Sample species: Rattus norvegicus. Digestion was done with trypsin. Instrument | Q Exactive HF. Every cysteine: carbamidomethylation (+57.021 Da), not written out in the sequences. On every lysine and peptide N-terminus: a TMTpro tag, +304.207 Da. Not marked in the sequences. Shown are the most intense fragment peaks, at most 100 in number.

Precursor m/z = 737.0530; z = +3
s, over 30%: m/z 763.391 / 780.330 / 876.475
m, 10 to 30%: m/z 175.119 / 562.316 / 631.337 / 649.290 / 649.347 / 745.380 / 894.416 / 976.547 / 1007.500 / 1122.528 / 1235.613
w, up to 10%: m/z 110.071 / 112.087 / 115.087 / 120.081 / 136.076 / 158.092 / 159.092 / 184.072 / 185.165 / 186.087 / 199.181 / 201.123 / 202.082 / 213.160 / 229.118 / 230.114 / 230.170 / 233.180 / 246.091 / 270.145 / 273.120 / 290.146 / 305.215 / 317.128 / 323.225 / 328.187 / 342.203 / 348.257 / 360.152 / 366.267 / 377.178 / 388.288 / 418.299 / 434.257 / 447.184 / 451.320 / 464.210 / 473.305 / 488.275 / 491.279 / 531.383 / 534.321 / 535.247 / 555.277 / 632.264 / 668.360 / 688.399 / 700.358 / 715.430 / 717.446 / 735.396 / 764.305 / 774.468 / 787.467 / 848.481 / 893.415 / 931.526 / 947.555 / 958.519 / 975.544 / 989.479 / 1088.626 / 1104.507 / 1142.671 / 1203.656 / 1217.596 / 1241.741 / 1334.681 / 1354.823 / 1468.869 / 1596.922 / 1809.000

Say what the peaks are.
175.119 (y(1)) | 290.146 (y(2)) | 377.178 (y(3)) | 464.210 (y(4)) | 535.247 (y(5)) | 649.290 (y(6)) | 780.330 (y(7)) | 893.415 (y(8)) | 434.257 (b(1)) | 491.279 (b(2)) | 562.316 (b(3)) | 649.347 (b(4)) | 763.391 (b(5)) | 876.475 (b(6)) | 975.544 (b(7)) | 1088.626 (b(8)) | 1203.656 (b(9)) | 158.092 (y(1)-NH3) | 273.120 (y(2)-NH3) | 360.152 (y(3)-NH3) | 447.184 (y(4)-NH3) | 632.264 (y(6)-NH3) | 989.479 (y(9)-NH3) | 1104.507 (y(10)-NH3) | 631.337 (b(4)-H2O) | 745.380 (b(5)-H2O) | 958.519 (b(7)-NH3) | 534.321 (a(3)) | 735.396 (a(5)) | 848.481 (a(6)) | 184.072 (internal SN-H2O) | 185.165 (internal LV-CO) | 186.087 (internal NA) | 201.123 (internal ID-CO) | 202.082 (internal SN) | 213.160 (internal LV) | 229.118 (internal ID) | 246.091 (internal MN) | 317.128 (internal MNA) | 328.187 (internal VID) | 342.203 (internal IDL) | 112.087 (immonium R-NH3) | 305.215 (tag ion)

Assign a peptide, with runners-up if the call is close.
EGASNLVIDLIMNASSDR
ID confidence: almost certain
Also possible: none

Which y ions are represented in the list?
y1, y2, y3, y4, y5, y6, y7 and y8.

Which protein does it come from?
Inositol 1,4,5-trisphosphate-gated calcium channel ITPR1 (Itpr1, P29994), residues 1802 to 1819.

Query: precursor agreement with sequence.
m/z calculated: 737.0533. Resulting error: -0.4 ppm.